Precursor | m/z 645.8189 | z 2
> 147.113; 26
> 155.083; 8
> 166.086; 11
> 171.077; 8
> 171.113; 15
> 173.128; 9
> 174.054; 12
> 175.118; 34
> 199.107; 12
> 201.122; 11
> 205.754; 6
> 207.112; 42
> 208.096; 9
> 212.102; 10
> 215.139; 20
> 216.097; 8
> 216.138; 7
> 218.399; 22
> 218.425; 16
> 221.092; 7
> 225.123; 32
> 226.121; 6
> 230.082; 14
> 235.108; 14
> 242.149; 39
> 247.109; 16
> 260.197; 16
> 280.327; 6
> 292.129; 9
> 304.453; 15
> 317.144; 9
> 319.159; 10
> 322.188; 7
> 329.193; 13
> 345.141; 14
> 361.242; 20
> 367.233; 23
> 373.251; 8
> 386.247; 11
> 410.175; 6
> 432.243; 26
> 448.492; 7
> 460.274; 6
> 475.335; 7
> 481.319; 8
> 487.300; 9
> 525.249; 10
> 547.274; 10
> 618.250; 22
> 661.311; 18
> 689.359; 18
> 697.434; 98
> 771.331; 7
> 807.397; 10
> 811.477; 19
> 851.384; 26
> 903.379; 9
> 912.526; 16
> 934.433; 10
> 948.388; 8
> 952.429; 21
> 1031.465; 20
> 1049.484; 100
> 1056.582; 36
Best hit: LQPTW[Trp->Kynurenin]NDLGDK
Posterior probability: 90%
Mods: oxidation to kynurenine on W5
Theoretical neutral mass: 1289.6252 Da
Precursor error: -1.5 ppm
Bond coverage: 8 of 10
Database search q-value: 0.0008
Source protein: Thioredoxin domain-containing protein 5 (TXNDC5, Q8NBS9)
Location: 95-105
Organism: Homo sapiens
Stretches of unproven order: L1-Q2, G9-D10
Ions assigned: 147.113 [y1], 319.159 [y3], 432.243 [y4], 547.274 [y5], 661.311 [y6], 851.384 [y7], 952.429 [y8], 1049.484 [y9], 525.249 [y9 2+], 242.149 [b2], 934.433 [y8-H2O], 1031.465 [y9-H2O], 225.123 [b2-NH3], 618.250 [internal PTW[Trp->Kynurenin]ND]

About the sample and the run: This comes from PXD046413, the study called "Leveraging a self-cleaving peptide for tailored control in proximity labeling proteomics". The specimen is from Homo sapiens. Proteins were digested with trypsin. Recorded on Q Exactive HF. Where isotope peaks gave a fragment's charge, it was converted to its singly charged m/z.